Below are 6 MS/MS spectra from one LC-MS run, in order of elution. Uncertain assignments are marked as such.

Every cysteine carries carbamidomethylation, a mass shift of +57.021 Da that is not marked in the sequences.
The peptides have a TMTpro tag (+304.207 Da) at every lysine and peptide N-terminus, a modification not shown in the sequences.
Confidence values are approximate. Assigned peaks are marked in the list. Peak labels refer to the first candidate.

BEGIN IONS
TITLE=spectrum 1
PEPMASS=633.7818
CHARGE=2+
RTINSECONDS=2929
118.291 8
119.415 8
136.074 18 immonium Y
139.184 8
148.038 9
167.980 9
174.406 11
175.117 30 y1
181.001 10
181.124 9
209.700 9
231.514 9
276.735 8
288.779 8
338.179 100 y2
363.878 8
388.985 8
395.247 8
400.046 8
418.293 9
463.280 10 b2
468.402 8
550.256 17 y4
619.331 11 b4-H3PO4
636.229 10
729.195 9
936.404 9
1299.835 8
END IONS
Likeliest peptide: GTSS[+79.9663]PDYR - 0.85; alternatively GTS[+79.9663]SPDYR - 0.10
PTMs: phosphorylation on S4
Chemical formula: C44[13C]7H81N12[15N]2O21P
Monoisotopic mass: 1265.5614 Da
Mass error: -9.7 ppm
Protein: TBC1 domain family member 9B (TBC1D9B, Q66K14)

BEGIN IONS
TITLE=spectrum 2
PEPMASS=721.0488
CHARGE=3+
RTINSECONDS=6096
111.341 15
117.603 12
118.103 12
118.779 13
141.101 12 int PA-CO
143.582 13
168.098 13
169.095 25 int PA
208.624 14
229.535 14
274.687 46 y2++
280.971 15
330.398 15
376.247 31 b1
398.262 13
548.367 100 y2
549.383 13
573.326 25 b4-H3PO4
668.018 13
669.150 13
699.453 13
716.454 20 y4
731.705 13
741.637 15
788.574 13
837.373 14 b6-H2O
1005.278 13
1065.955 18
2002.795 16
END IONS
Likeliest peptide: AAGS[+79.9663]PSPLPAPDPAPK - 0.80; alternatively AAGSPS[+79.9663]PLPAPDPAPK - 0.10
Protein: Tether containing UBX domain for GLUT4 (ASPSCR1, Q9BZE9)

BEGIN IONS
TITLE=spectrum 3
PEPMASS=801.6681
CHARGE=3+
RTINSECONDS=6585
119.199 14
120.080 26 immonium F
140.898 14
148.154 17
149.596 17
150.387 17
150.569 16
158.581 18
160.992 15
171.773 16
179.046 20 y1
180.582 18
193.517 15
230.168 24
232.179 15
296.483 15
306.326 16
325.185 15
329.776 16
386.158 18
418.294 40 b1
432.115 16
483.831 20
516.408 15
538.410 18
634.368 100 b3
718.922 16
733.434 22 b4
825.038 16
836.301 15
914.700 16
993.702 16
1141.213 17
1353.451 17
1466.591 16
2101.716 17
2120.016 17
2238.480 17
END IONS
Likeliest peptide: LTDVS[+79.9663]AQDFSM[+15.9949]RPSSSDC - 0.25; alternatively LTDVSAQDFSM[+15.9949]RPSSS[+79.9663]DC - 0.10; alternatively LTDVSAQDFS[+79.9663]M[+15.9949]RPSSSDC - 0.10; alternatively LTDVSAQDFSM[+15.9949]RPSS[+79.9663]SDC - 0.05; alternatively none of these - 0.50

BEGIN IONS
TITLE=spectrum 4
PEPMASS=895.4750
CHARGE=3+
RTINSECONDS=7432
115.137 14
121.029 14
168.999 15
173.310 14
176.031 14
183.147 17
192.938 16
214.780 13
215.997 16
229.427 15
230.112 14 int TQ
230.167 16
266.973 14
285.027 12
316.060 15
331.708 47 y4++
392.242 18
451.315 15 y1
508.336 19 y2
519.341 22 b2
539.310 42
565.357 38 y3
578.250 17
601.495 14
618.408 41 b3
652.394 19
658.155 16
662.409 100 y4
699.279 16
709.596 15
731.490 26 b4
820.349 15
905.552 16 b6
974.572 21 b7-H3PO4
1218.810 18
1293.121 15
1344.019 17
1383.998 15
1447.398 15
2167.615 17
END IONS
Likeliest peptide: TLVLSSS[+79.9663]PTSPTQEPLPGGK - 0.60; alternatively TLVLSSSPTS[+79.9663]PTQEPLPGGK - 0.20; alternatively none of these - 0.20

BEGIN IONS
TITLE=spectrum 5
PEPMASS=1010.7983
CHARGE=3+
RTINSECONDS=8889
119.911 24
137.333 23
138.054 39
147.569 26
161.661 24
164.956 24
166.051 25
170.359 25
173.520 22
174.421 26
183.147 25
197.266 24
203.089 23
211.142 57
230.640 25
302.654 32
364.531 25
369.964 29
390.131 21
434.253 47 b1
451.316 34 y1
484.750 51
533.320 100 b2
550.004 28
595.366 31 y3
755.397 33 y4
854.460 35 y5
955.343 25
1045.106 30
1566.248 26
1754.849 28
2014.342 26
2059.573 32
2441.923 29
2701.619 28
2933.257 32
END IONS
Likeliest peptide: EVPS[+79.9663]S[+79.9663]EAAEDVM[+15.9949]VAAPLVCSGK - 0.90
PTMs: phosphorylation on S4, phosphorylation on S5 and oxidation on M12
Chemical formula: C110[13C]14H208N26[15N]4O48P2S2
Monoisotopic mass: 3029.4025 Da
Mass error: -9.7 ppm
Protein: Calcium-binding tyrosine phosphorylation-regulated protein (CABYR, O75952)

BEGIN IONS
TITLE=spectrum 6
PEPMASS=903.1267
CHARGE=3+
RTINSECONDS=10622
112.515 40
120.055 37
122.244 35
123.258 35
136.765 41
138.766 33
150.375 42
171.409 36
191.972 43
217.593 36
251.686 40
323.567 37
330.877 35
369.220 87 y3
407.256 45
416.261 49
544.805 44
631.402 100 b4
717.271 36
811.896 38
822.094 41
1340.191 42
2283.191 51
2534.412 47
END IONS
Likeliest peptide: LAAAIS[+79.9663]EVVSQTPASTTQAGAPPR - 0.45; alternatively none of these - 0.55

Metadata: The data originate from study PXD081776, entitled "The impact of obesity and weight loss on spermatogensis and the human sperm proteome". Organism(s): Homo sapiens. Sonication, trypsin digestion (S-trap), TMTpro labelling with global internal standard, Fe(III)-NTA phosphopeptide enrichment, high-pH fractionation, nanoLC (180 min gradient) on Q Exactive HF-X. The digesting enzyme was trypsin. Peptides were fragmented with HCD.